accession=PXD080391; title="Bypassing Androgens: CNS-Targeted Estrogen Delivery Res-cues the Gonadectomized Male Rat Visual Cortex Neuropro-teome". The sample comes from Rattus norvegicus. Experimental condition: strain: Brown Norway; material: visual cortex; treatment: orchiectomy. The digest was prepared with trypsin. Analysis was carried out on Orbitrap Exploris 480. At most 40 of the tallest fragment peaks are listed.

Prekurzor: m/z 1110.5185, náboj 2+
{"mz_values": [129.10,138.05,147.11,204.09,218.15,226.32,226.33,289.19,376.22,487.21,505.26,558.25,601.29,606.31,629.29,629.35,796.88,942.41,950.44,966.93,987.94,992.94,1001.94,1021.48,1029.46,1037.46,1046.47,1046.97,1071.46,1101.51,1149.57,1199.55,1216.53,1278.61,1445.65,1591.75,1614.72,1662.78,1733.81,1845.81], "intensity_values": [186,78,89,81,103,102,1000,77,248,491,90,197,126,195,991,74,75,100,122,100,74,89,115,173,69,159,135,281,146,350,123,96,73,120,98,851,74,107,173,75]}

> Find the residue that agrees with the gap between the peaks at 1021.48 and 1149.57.
The residue mass of lysine (K) is 128.09, which matches the gap of 128.09.

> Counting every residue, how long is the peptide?
Its length is 23 residues.

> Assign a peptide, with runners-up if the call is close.
KGEGDAAPSEEKAGSAETESAAK
Match probability: 99%

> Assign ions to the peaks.
129.10 y1-18
147.11 y1
218.15 y2
289.19 y3
376.22 y4
487.21 b5
505.26 y5
558.25 b6
601.29 a7
606.31 y6
629.29 b7
942.41 b10
950.44 y10
992.94 b21-18^2+
1001.94 b21^2+
1021.48 y11
1037.46 b22^2+
1046.47 y22^2+
1046.97 y22^2+ iso1
1071.46 b11
1101.51 parent-18^2+
1149.57 y12
1199.55 b12
1278.61 y13
1591.75 y16
1614.72 b17
1662.78 y17
1733.81 y18